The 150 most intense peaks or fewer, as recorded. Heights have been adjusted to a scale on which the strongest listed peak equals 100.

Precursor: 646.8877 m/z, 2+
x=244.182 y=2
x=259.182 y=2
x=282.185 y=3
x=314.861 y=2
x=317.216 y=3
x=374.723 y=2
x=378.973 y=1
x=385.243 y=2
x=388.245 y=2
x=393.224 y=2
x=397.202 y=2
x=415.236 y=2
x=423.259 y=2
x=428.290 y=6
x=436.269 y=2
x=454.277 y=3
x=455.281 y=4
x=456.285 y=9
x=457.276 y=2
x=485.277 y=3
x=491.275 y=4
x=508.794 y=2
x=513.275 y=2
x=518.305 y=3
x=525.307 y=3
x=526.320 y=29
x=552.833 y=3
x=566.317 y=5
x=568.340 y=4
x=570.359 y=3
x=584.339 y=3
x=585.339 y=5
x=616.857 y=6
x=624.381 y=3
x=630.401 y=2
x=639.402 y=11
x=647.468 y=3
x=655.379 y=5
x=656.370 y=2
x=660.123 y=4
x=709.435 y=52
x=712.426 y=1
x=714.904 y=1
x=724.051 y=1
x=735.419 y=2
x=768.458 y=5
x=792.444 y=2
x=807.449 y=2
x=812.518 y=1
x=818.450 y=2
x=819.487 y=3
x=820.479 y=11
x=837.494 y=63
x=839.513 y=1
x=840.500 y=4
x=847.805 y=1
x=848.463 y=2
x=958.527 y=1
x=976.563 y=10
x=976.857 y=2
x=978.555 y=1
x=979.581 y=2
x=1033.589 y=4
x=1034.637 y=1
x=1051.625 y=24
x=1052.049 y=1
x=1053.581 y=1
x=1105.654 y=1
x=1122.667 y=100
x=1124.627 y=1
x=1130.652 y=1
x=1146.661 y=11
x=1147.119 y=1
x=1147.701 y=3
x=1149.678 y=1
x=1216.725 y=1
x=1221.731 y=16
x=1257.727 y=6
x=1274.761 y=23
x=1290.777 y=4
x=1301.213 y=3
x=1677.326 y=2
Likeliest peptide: AVAK(+86.04)QALAHGLK (fairly high, 90%)
PTMs: hydroxyisobutyrylation on K4; Formula: C58H101N17O16; Error: -0.3 ppm; Intensity explained: 68%; Backbone bonds with an ion: 11 of 11; Protein: Aconitate hydratase, mitochondrial (Aco2, Q99KI0); Measured neutral mass: 1291.761 Da; Order taken from the database: none
What each peak is: 1122.67: y10, 837.49: y8, 709.44: y7, 526.32: y9²⁺, 1051.63: y9, 1221.73: y11, 820.48: y8-NH3, 1146.66: b11, 976.56: b9, 456.29: b4, 428.29: a4, 655.38: b6, 768.46: b7, 1033.59: b10, 454.28: y4, 317.22: y3, 525.31: y5, 584.34: b5, 385.24: internal VAK(+86.04), 436.27: y4-H2O, 393.22: internal ALAH, 839.51: b8, 1105.65: y10-NH3

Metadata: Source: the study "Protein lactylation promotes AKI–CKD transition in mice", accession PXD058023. The sample originates from Mus musculus. Recorded for this sample: material: kidney. Digest: trypsin. Tandem mass spectra were obtained on timsTOF Pro. Processing: isotope clusters collapsed and converted to charge 1; other peaks left as measured.